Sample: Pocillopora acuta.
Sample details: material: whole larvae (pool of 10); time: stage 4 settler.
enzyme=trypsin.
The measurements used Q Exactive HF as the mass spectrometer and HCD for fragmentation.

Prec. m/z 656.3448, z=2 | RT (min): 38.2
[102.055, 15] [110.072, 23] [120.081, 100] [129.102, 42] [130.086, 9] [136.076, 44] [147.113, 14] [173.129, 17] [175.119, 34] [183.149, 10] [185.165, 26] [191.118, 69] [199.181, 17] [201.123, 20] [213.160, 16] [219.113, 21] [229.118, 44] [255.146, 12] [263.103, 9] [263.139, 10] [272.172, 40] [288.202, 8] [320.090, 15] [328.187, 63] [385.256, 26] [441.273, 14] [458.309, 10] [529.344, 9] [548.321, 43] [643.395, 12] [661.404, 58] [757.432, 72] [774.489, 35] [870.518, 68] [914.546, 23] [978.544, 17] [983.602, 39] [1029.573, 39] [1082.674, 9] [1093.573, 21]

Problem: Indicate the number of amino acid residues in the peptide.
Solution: 11 residues.

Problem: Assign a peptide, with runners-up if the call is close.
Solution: AFDGM[+15.9949]ILYLPR - 99%

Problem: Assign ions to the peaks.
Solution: 120.081 is immonium F, 136.076 is immonium Y, 175.119 is y1, 191.118 is a2, 219.113 is b2, 255.146 is y2-17, 263.103 is FD internal, 272.172 is y2, 320.090 is DGM[+15.9949] internal, 385.256 is y3, 548.321 is y4, 661.404 is y5, 774.489 is y6, 914.546 is y8-64, 978.544 is y8, 1029.573 is y9-64, 1093.573 is y9
Looks chimeric with: IDVLINNAGILR (2+), giving 229.118 is b2, 288.202 is y2, 328.187 is b3, 441.273 is b4, 458.309 is y4, 529.344 is y5, 757.432 is y7, 870.518 is y8, 983.602 is y9, 1082.674 is y10